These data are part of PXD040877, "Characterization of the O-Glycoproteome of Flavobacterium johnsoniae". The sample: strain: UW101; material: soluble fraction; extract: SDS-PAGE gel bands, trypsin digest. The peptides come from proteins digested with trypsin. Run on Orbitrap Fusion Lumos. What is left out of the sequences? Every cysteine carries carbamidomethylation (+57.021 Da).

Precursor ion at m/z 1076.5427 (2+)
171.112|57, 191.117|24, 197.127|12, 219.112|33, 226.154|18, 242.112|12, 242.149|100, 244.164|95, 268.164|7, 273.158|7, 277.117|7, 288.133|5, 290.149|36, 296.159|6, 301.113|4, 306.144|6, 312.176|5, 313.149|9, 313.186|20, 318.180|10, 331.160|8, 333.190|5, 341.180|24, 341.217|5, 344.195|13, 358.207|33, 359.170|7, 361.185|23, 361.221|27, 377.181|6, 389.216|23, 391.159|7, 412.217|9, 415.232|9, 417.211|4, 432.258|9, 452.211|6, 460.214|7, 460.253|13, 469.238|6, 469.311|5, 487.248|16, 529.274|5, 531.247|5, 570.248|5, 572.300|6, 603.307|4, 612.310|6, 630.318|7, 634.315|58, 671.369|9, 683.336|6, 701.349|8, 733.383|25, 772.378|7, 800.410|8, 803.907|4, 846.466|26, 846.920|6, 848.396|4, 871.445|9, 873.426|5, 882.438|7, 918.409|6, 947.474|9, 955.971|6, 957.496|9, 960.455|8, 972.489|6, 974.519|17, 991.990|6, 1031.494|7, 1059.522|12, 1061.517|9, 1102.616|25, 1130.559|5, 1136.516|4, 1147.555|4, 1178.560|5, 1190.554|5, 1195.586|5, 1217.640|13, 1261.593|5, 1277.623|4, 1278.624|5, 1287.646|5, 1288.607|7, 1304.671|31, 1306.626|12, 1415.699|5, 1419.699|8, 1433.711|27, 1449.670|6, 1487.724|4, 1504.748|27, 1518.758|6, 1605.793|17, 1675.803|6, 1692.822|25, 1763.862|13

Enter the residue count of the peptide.
Length: 20 residues.

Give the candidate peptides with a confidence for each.
AVAFASTAESDKQLVFENPK
Posterior probability: 0.99

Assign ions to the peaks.
b(2)	171.112
AF-CO internal	191.117
AF internal	219.112
y(2)-H2O	226.154
b(3)	242.149
y(2)	244.164
FE internal	277.117
FAS-H2O internal	288.133
AFA internal	290.149
FAS internal	306.144
SDK-H2O internal	313.149
VAF internal	318.180
SDK internal	331.160
y(3)-NH3	341.180
QLV internal	341.217
y(3)	358.207
a(4)	361.221
AFAS internal	377.181
b(4)	389.216
FEN internal	391.159
a(5)	432.258
b(5)	460.253
y(4)-H2O	469.238
KQLV internal	469.311
y(4)	487.248
b(6)-H2O	529.274
b(7)-H2O	630.318
y(5)	634.315
b(8)-H2O	701.349
y(6)	733.383
y(7)	846.466
y(15)(2+)	846.920
b(9)	848.396
y(16)-H2O(2+)	873.426
y(16)(2+)	882.438
y(17)(2+)	955.971
y(8)-NH3	957.496
y(8)	974.519
y(9)	1102.616
b(12)	1178.560
y(10)	1217.640
a(13)	1278.624
y(11)-NH3	1287.646
b(13)-H2O	1288.607
y(11)	1304.671
b(13)	1306.626
y(12)-H2O	1415.699
b(14)	1419.699
y(12)	1433.711
y(13)-NH3	1487.724
y(13)	1504.748
b(15)	1518.758
y(14)	1605.793
y(15)-NH3	1675.803
y(15)	1692.822
y(16)	1763.862

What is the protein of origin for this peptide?
Hypothetical lipoprotein (Fjoh_2288, A5FHJ9), residues 100 to 119.

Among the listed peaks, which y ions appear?
y2, y3, y4, y5, y6, y7, y8, y9, y10, y11, y12, y13, y14, y15, y16 and y17.